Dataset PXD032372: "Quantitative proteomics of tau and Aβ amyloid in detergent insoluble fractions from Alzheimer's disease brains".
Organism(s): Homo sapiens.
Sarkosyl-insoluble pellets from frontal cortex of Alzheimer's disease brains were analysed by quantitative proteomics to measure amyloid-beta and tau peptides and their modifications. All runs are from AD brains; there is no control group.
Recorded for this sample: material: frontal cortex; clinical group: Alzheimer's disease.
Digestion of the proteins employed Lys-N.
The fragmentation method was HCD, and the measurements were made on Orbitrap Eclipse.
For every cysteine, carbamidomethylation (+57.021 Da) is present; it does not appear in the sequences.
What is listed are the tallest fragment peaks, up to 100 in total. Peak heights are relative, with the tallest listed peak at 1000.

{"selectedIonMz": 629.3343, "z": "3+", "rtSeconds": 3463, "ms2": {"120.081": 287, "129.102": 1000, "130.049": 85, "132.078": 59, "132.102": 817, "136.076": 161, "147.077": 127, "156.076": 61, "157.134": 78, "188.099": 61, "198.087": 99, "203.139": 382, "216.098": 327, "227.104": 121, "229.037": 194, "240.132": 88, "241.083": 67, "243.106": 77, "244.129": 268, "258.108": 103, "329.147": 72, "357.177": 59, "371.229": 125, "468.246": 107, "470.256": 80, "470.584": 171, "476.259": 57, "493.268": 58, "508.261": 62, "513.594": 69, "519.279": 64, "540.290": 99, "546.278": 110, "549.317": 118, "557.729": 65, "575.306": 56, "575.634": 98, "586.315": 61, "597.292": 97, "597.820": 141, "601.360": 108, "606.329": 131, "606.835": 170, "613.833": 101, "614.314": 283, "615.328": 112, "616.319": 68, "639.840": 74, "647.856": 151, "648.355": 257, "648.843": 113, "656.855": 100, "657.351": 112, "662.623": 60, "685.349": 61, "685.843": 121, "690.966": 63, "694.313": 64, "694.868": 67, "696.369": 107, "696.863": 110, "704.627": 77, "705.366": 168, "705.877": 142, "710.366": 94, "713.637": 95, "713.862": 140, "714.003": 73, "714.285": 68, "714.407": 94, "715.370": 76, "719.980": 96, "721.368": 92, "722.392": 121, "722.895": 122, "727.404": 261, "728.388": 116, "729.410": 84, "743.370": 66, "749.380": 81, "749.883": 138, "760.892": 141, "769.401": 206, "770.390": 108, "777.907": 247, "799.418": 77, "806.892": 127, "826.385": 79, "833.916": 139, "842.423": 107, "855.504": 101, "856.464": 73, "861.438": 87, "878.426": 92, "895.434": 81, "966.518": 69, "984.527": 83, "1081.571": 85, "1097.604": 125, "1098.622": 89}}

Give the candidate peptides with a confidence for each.
KIENELKEINTNQEAL, high, 99%

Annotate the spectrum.
ion	m/z
y1	132.10
y2	203.14
internal QEA	329.15
internal IEN	357.18
b3	371.23
b4-NH3	468.25
b9²⁺	549.32
a5	586.32
b5-NH3	597.29
b10-NH3²⁺	597.82
b10²⁺	606.33
b10²⁺ iso1	606.84
b5	614.31
b11-H2O²⁺	647.86
b11-NH3²⁺	648.36
b11²⁺	656.86
b11²⁺ iso1	657.35
b12-NH3²⁺	705.37
b6-NH3	710.37
b6	727.40
y13-H2O²⁺	749.38
y13-NH3²⁺	749.88
b13-NH3²⁺	769.40
b13²⁺	777.91
b14-NH3²⁺	833.92
b14²⁺	842.42
b7	855.50
b8-H2O	966.52
b8	984.53
b9	1097.60

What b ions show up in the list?
b3, b5, b6, b7, b8, b9, b10, b11, b13 and b14.

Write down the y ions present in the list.
y1 and y2.

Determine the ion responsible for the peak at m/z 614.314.
Ion: b5. m/z: 614.314. Corresponds to the first 5 residues (KIENE), charge 1+.